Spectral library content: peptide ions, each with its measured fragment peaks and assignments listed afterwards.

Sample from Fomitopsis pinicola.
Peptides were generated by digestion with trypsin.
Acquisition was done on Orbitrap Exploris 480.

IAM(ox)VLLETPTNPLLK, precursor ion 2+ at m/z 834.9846
  226.551,100
  183.149,17
  1012.572,15 [y9]
  332.162,13 [b3]
  883.532,12 [y8]
  1125.653,12 [y10]
  782.481,12 [y7]
  470.336,12 [y4]
  213.087,9
  431.235,9 [b4]
  136.076,8
  226.525,8
  774.526,7
  970.120,6
  445.244,6
  147.112,6 [y1]
  183.507,5
  554.694,5
  305.261,5
Probability: 99%